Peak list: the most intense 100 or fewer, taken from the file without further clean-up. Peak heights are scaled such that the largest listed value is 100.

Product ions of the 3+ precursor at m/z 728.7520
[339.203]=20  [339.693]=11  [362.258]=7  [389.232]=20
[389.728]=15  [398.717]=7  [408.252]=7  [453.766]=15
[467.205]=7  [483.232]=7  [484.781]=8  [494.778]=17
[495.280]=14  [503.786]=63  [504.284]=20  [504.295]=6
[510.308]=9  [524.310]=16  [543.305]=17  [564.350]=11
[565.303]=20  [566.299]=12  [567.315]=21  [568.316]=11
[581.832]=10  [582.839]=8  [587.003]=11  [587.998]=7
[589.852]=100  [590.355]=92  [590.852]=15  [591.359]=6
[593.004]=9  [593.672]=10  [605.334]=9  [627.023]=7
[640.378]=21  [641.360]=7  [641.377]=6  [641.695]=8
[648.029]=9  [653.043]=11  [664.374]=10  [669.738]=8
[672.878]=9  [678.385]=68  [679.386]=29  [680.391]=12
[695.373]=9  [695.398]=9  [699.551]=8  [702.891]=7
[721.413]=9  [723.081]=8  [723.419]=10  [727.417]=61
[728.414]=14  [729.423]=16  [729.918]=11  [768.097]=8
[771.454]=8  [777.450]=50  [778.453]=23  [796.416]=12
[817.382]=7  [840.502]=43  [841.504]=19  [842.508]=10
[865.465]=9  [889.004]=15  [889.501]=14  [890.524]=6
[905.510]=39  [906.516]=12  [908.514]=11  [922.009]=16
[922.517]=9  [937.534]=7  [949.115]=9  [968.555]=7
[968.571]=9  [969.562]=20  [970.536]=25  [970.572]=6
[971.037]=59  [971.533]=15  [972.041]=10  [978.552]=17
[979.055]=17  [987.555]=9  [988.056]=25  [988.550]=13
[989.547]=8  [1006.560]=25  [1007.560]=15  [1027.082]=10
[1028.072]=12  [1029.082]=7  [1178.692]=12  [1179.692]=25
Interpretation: PLPGAELVQTPLQLYRYLL
Estimated probability: 99%
PTMs: none
Calculated mass: 2183.2354 Da
Explained intensity: 50%
Backbone bonds with an ion: 12 of 18
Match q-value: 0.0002
Protein's organism: Mus musculus
Precursor neutral mass: 2183.234 Da
Order not shown by the fragments: P1-L2, P3-E6, P11-L12, L14-Y15
Fragment ions: y3 = 408.252 | y4 = 564.350 | y6 = 840.502 | y7 = 968.555 | y7^2 = 484.781 | y9 = 1178.692 | y9^2 = 589.852 | y10^2 = 640.378 | y17^2 = 987.555 | b6 = 565.303 | b7 = 678.385 | b8 = 777.450 | b9 = 905.510 | b10 = 1006.560 | b16^2 = 889.004 | b17^2 = 970.536 | b18^2 = 1027.082 | y11-H2O^2 = 695.398 | y17-H2O^2 = 978.552 | parent-NH3^3 = 723.081 | internal-PLQ = 339.203 | internal-YRY = 483.232 | internal-PGAELV = 567.315 | internal-PLQLYR = 771.454 | internal-PGAELV M+1 = 568.316 | y9^2 M+1 = 590.355 | y9^2 M+2 = 590.852 | y9^2 M+3 = 591.359 | b7 M+1 = 679.386 | b7 M+2 = 680.391 | parent-NH3^3 M+1 = 723.419 | b8 M+1 = 778.453 | y6 M+1 = 841.504 | y6 M+2 = 842.508 | b16^2 M+1 = 889.501 | b9 M+1 = 906.516 | y17-H2O^2 M+1 = 979.055 | b10 M+1 = 1007.560

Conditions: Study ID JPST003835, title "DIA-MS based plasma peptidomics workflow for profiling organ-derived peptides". Origin (species): Mus musculus. Experimental condition: material: cerebellum; extract: endogenous peptide extract. The peptides went into the measurement without being digested by a protease. MS instrument: timsTOF HT.